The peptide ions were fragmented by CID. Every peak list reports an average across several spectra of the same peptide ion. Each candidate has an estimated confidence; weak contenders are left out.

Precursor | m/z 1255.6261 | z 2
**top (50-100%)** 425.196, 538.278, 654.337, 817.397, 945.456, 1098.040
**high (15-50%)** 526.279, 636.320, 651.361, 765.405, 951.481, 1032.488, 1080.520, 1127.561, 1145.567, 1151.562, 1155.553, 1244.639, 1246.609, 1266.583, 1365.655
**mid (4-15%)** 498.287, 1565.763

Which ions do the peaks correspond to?
- 425.196: y3 +YDK
- 538.278: y4 +I
- 651.361: y5 +I
- 765.405: y6 +N
- 951.481: y7 +W
- 1080.520: y8 +E
- 1151.562: y9 +A
- 1266.583: y10 +D
- 1365.655: y11 +V
- 1565.763: y13 +SI
- 1098.040: y18^2+
- 1155.553: y19^2+ +D
- 526.279: b5
- 654.337: b6 +Q
- 817.397: b7 +Y
- 945.456: b8 +Q
- 1032.488: b9 +S
- 1145.567: b10 +I
- 1244.639: b11 +V
- 636.320: b6-18
- 1127.561: b10-18
- 498.287: a5
- 1246.609: p-18^2+

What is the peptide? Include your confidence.
LSDPLQYQSIVDAEWNIIYDK
Match probability: 99%
Lower-ranked matches: none

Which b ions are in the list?
b5, b6, b7, b8, b9, b10 and b11.

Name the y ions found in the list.
y3, y4, y5, y6, y7, y8, y9, y10, y11, y13, y18 and y19.